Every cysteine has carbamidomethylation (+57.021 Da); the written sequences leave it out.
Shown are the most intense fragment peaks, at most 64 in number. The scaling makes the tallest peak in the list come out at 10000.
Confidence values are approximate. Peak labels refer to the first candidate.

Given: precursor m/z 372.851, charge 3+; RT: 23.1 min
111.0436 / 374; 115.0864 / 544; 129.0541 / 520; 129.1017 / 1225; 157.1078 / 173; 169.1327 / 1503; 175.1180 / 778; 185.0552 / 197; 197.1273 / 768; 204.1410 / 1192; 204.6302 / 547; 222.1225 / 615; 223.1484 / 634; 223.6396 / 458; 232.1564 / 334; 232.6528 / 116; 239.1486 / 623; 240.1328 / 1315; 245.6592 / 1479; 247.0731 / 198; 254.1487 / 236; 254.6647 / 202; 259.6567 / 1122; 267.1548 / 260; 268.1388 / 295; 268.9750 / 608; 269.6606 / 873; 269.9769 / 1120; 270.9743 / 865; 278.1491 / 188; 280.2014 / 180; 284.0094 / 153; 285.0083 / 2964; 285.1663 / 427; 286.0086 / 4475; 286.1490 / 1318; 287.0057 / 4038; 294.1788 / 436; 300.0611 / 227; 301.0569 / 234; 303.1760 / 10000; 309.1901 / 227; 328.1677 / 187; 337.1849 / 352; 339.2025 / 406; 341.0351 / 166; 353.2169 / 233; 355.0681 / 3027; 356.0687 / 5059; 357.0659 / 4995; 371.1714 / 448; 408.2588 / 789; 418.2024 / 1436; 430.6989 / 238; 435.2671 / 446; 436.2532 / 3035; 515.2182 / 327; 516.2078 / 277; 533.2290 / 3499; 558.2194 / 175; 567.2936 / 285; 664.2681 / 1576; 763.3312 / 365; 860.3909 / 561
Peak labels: 175.1180 y1+, 303.1760 y2+, 418.2024 y3+, 533.2290 y4+, 664.2681 y5+, 763.3312 y6+, 860.3909 y7+, 430.6989 y7++, 157.1078 y1-H2O+, 285.1663 y2-H2O+, 286.1490 y2-NH3+, 515.2182 y4-H2O+, 516.2078 y4-NH3+, 239.1486 b2-H2O+, 240.1328 b2-NH3+, 337.1849 b3-NH3+, 435.2671 b4-H2O+, 436.2532 b4-NH3+, 567.2936 b5-NH3+, 328.1677 internal-PVM, 558.2194 internal-PVMDD
Possible peptides:
1) QKPVMDDQR | high, 99%
PTMs: none; Calculated mass: 1115.5393 Da; Neutral mass: 1115.531 Da

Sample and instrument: Species of origin: Homo sapiens. Precursor fragmentation: HCD.